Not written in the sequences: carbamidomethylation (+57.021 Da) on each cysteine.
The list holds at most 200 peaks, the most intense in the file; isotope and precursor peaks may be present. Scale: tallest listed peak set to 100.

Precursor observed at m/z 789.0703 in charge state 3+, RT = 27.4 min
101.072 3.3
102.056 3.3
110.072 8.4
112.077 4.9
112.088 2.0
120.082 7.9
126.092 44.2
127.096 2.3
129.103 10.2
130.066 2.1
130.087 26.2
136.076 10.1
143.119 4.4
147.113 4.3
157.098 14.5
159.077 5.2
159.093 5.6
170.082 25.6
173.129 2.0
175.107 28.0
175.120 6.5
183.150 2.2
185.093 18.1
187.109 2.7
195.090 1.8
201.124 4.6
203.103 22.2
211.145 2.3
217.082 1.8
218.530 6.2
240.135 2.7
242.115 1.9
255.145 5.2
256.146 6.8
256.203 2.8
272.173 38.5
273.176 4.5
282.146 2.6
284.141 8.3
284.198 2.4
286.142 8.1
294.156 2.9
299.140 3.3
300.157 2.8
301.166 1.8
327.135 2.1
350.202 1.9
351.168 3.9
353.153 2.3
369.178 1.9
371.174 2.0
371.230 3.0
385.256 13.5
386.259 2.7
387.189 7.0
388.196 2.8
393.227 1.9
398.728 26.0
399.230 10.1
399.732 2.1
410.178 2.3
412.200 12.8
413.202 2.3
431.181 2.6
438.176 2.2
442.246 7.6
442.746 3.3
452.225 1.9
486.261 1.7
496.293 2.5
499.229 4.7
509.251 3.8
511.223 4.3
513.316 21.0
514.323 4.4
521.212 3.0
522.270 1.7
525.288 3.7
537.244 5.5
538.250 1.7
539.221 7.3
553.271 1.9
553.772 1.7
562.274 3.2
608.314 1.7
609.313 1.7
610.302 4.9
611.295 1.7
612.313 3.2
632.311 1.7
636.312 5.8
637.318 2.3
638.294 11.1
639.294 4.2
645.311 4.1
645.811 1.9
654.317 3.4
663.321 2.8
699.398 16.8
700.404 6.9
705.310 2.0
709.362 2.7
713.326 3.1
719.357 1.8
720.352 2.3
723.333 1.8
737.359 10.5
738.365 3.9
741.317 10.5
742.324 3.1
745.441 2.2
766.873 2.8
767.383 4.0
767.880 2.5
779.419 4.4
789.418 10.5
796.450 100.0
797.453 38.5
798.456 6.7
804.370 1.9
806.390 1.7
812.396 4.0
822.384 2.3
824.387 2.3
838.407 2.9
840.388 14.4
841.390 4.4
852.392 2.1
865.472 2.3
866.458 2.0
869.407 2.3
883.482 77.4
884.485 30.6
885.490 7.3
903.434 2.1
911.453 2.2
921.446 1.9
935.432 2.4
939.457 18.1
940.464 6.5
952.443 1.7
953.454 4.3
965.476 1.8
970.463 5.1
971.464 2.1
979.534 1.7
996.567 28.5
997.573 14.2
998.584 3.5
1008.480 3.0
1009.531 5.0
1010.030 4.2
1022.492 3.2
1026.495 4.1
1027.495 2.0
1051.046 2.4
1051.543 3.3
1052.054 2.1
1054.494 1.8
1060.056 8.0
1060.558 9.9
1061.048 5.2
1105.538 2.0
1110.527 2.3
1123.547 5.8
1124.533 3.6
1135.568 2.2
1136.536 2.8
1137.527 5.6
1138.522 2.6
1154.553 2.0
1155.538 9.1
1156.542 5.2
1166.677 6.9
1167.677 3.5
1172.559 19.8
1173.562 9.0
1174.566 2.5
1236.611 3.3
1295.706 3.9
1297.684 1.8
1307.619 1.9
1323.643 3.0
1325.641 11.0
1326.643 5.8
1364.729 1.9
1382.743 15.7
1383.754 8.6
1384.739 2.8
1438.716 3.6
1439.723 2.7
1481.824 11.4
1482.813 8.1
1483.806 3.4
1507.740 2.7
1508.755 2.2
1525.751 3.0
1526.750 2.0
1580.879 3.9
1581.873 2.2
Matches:
  TTTGGEGHVVSEK(mal)LSPWQIPR (0.99)
Modified residues: malonylation on K13
Chemical formula: C103H161N29O35
Intensity explained: 56%
Bonds covered: 14 of 20
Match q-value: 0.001
Precursor neutral mass: 2364.189 Da
Order not fixed by the main ion series: T3-H8
Fragment matches:
- 101.072: imm(Q)
- 102.056: imm(E)
- 110.072: imm(H)
- 112.088: imm(R-NH3)
- 159.077: internal TG
- 159.093: imm(W)
- 173.129: internal LS-CO
- 175.107: a_2
- 175.120: y_1
- 183.150: internal IP-CO
- 185.093: b_2-H2O
- 187.109: internal VS
- 195.090: internal GH
- 201.124: internal LS
- 203.103: b_2
- 211.145: internal IP
- 217.082: internal SE
- 255.145: y_2-NH3
- 256.146: internal PW-CO
- 272.173: y_2
- 273.176: y_2 isotope
- 284.141: internal PW
- 286.142: b_3-H2O
- 294.156: internal GHV
- 350.202: y_5++
- 371.174: internal SPW
- 385.256: y_3
- 386.259: y_3 isotope
- 393.227: internal GHVV
- 398.728: y_6++
- 399.230: y_6++ isotope
- 399.732: y_6++ 2nd isotope
- 412.200: internal PWQ
- 413.202: internal PWQ isotope
- 431.181: internal SEK(mal)
- 442.246: y_7++
- 442.746: y_7++ isotope
- 496.293: y_4-NH3
- 499.229: internal SPWQ
- 513.316: y_4
- 514.323: y_4 isotope
- 525.288: internal PWQI
- 699.398: y_5
- 700.404: y_5 isotope
- 713.326: a_8
- 741.317: b_8
- 742.324: b_8 isotope
- 779.419: y_6-NH3
- 796.450: y_6
- 797.453: y_6 isotope
- 798.456: y_6 2nd isotope
- 812.396: a_9
- 822.384: b_9-H2O
- 840.388: b_9
- 841.390: b_9 isotope
- 865.472: y_7-H2O
- 866.458: y_7-NH3
- 883.482: y_7
- 884.485: y_7 isotope
- 885.490: y_7 2nd isotope
- 911.453: a_10
- 921.446: b_10-H2O
- 939.457: b_10
- 940.464: b_10 isotope
- 979.534: y_8-NH3
- 996.567: y_8
- 997.573: y_8 isotope
- 998.584: y_8 2nd isotope
- 1008.480: b_11-H2O
- 1026.495: b_11
- 1027.495: b_11 isotope
- 1137.527: b_12-H2O
- 1138.522: b_12-H2O isotope
- 1155.538: b_12
- 1156.542: b_12 isotope

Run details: Origin (species): Zea mays. Qualitative survey of lysine malonylation in maize young leaves. Leaf protein pooled from three plants was digested, fractionated and enriched with an anti-malonyllysine antibody, then analysed by LC-MS/MS to map malonylation sites; there is no comparison between conditions. Sample details: strain: Qingnong-11; material: young leaves; time: four-leaf stage; setting: greenhouse, 25 °C; extract: anti-malonyllysine antibody enrichment of tryptic peptides. Cleaved with trypsin. Instrument: Q Exactive Plus (fragmentation by HCD).